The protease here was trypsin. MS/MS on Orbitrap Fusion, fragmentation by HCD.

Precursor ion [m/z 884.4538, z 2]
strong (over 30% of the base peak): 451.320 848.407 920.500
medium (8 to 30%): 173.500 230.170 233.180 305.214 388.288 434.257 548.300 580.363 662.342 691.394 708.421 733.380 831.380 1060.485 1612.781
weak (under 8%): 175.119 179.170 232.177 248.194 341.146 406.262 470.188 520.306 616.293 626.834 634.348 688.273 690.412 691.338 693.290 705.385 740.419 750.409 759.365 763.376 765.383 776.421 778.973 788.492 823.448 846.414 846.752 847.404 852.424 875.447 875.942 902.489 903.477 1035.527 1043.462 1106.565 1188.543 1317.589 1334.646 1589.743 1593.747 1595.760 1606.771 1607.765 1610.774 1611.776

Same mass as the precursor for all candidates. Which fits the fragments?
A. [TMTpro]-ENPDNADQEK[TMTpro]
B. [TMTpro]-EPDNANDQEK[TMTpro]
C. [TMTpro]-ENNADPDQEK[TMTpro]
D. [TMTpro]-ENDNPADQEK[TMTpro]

Result: C, [TMTpro]-ENNADPDQEK[TMTpro].

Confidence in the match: 99%
What each peak is: 305.214 whole tag, 341.146 internal PDQ, 406.262 a1, 434.257 b1, 451.320 y1, 470.188 internal PDQE, 520.306 a2, 548.300 b2, 580.363 y2, 634.348 a3, 662.342 b3, 690.412 y3-H2O, 691.394 y3-NH3, 705.385 a4, 708.421 y3, 733.380 b4, 823.448 y4, 831.380 b5-NH3, 848.407 b5, 875.447 parent-H2O 2+, 875.942 parent-NH3 2+, 902.489 y5-H2O, 903.477 y5-NH3, 920.500 y5, 1035.527 y6, 1043.462 b7-NH3, 1060.485 b7, 1106.565 y7, 1188.543 b8, 1317.589 b9, 1334.646 y9